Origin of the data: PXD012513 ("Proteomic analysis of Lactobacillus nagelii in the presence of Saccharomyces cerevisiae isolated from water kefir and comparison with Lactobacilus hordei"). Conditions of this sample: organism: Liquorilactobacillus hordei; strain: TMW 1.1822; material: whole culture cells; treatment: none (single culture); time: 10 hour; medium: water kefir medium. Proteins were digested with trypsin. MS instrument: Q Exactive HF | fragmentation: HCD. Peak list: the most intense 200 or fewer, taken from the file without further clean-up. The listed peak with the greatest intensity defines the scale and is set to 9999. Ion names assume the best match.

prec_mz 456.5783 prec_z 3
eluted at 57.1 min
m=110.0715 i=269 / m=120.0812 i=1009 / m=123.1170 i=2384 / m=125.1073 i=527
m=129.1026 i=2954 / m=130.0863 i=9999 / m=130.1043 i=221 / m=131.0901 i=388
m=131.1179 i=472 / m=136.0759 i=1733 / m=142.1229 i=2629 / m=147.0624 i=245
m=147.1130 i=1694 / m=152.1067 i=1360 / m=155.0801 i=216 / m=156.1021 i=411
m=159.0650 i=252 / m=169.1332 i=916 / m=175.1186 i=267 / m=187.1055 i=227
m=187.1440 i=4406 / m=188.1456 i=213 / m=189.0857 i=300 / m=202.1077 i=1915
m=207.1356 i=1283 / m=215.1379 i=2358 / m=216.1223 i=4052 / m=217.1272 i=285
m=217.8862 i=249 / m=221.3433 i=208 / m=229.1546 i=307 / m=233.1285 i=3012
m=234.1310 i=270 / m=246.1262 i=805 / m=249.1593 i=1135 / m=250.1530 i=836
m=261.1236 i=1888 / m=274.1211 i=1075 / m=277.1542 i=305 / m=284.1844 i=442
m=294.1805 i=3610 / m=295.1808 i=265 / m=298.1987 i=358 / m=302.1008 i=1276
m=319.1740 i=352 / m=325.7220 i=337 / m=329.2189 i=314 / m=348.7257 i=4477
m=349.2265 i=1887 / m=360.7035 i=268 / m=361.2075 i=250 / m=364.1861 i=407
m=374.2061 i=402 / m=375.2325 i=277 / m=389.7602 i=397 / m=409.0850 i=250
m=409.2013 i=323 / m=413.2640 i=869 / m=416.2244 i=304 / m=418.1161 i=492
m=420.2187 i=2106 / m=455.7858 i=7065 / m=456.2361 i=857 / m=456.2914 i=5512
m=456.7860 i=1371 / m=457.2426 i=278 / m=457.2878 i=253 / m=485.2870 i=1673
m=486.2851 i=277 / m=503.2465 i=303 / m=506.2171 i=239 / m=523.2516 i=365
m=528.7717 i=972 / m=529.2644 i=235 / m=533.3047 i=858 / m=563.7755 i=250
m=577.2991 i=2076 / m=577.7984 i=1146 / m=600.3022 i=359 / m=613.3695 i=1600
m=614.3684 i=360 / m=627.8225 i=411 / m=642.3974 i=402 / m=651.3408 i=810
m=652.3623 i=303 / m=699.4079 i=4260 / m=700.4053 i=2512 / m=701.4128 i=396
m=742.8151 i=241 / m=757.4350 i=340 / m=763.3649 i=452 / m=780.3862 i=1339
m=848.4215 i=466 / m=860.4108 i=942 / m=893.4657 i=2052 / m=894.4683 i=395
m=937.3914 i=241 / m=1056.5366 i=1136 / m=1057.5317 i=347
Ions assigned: 120.0812 = imm F; 129.1026 = y1-H2O; 130.0863 = y1-NH3; 130.1043 = y1-H2O isotope; 131.0901 = y1-NH3 isotope; 136.0759 = imm Y; 147.1130 = y1; 187.1440 = a2; 188.1456 = a2 isotope; 215.1379 = b2; 277.1542 = y2-NH3; 294.1805 = y2; 295.1808 = y2 isotope; 374.2061 = int(PYL); 409.2013 = y3; 503.2465 = int(PYLE); 506.2171 = y4-NH3; 523.2516 = y4; 528.7717 = y8++; 529.2644 = b9-NH3++; 577.2991 = y9++; 577.7984 = y9++ isotope; 627.8225 = y10++; 651.3408 = y5; 763.3649 = y6-NH3; 780.3862 = y6; 893.4657 = y7; 894.4683 = y7 isotope; 1056.5366 = y8; 1057.5317 = y8 isotope
Interpretation: LTPYLEKNDFK
Chance of being right: 99%
Lower-ranked matches: none
Intensity explained: 36% | Backbone bonds with an ion: 10 of 10 | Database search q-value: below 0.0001 | Protein match: DNA-directed RNA polymerase subunit beta (rpoB, A0A3Q8CXX9) | Taxon: Liquorilactobacillus hordei | Precursor neutral mass: 1366.713 Da